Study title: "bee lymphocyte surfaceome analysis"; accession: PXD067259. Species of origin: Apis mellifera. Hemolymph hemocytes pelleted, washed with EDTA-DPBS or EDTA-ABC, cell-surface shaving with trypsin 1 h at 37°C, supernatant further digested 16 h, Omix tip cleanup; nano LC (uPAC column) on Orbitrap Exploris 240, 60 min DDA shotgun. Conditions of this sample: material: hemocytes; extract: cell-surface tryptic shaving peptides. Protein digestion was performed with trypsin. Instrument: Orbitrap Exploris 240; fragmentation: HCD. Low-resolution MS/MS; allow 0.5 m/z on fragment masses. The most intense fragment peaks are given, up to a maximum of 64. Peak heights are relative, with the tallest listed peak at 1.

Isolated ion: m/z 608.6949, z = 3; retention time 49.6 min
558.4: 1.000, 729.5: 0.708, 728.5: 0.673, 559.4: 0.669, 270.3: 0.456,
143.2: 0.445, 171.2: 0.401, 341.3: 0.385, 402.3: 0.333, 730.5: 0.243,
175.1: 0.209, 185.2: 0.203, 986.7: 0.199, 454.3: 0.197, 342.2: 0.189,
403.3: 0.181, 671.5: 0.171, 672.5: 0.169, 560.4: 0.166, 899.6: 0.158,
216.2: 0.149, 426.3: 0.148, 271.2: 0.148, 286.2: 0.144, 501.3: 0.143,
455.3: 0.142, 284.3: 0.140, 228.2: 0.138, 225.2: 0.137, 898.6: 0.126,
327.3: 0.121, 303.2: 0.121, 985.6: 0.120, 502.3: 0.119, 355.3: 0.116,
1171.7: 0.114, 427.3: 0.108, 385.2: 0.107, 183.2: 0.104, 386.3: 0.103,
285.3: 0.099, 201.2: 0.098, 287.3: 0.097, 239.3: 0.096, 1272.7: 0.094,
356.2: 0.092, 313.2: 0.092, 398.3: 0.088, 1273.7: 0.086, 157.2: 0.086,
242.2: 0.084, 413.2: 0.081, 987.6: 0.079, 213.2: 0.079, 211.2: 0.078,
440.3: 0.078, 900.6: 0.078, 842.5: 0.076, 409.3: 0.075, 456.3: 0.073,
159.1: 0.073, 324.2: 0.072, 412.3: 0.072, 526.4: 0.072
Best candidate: GLVALVTGGASGLGLGVVQR
Certainty: very strong, 99%
Modified residues: none
Formula: C80H142N24O24
Error: -0.0 ppm
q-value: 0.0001
Taxon: Apis mellifera
What each peak is:
a2	143.2
y1-H2O	157.2
b2	171.2
y1	175.1
b3	270.3
y2-NH3	286.2
y2	303.2
b4-NH3	324.2
b4	341.3
y3-NH3	385.2
y3	402.3
a5	426.3
b5	454.3
y4	501.3
y5	558.4
y6	671.5
y7	728.5
y9	898.6
y10	985.6